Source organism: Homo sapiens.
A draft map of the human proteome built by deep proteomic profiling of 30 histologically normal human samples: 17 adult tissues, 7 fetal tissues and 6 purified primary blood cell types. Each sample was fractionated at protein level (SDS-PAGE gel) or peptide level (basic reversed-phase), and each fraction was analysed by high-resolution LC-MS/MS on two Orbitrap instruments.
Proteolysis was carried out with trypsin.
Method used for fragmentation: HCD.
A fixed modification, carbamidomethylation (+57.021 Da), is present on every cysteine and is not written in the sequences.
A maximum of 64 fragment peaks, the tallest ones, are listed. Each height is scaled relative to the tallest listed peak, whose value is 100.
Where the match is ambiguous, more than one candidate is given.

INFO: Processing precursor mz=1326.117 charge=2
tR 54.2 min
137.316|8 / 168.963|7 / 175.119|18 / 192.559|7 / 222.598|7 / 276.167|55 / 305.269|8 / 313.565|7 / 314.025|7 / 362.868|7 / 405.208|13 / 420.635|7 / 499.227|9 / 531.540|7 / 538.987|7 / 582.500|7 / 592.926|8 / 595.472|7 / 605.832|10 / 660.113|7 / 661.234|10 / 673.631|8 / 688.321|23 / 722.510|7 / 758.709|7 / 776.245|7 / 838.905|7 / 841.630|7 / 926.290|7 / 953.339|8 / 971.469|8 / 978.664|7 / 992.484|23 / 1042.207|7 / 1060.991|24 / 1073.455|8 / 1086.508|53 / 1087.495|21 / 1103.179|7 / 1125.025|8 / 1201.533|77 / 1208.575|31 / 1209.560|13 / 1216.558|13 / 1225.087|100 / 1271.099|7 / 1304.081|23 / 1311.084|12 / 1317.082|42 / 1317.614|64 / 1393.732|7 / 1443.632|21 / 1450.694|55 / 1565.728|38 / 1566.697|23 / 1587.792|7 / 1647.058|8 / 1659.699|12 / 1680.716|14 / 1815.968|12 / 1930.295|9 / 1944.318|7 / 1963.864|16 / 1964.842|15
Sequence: SDISERPSVDDIESETGSTGALETR - 0.90
PTMs: none | Chemical formula: C106H175N31O48 | Bond coverage: 11 of 24 | Source protein: Phospholipid transfer protein C2CD2L (C2CD2L, O14523) | Position in protein: 606-630 | Organism: Homo sapiens | Neutral mass: 2650.219 Da
Peaks accounted for: 175.119 (y1), 276.167 (y2), 405.208 (y3), 992.484 (y10), 1208.575 (y12), 1450.694 (y14), 1565.728 (y15), 1125.025 (y21^2), 1225.087 (y23^2), 688.321 (b6), 971.469 (b9), 1086.508 (b10), 1201.533 (b11), 1443.632 (b13), 1216.558 (y23-17^2), 1317.614 (prec-17^2)